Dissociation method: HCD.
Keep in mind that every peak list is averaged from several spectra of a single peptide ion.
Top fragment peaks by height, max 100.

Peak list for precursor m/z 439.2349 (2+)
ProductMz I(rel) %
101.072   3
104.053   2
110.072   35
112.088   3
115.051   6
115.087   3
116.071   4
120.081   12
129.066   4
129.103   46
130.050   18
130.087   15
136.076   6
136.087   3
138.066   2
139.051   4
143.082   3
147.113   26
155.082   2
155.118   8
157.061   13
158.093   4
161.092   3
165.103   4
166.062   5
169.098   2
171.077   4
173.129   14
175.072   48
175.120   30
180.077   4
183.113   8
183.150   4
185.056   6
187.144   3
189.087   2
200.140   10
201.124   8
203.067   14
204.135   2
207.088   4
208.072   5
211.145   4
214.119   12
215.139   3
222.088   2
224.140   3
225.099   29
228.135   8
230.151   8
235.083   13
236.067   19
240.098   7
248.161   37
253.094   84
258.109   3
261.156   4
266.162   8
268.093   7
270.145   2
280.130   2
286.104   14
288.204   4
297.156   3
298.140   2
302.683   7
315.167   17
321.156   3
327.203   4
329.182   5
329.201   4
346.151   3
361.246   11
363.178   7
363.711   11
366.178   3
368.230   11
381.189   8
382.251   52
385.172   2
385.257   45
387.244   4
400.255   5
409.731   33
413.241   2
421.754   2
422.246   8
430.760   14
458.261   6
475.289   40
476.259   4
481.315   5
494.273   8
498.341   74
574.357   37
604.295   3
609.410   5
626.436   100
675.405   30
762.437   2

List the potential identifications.
DSTVNITK
Certainty: secure

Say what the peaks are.
y1-H2O = 129.103 | y1-NH3 = 130.087 | y1 = 147.113 | a2 = 175.072 | b2-H2O = 185.056 | b2 = 203.067 | y2-H2O = 230.151 | y2 = 248.161 | b3-H2O = 286.104 | internal-TVN-H2O = 297.156 | internal-TVN = 315.167 | internal-VNI = 327.203 | internal-NIT = 329.182 | y6-H2O++ = 329.201 | y3 = 361.246 | b4-H2O = 385.172 | y4-NH3 = 458.261 | y4 = 475.289 | y5 = 574.357 | y6 = 675.405 | y7 = 762.437

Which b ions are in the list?
b2.

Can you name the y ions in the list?
y1, y2, y3, y4, y5, y6 and y7.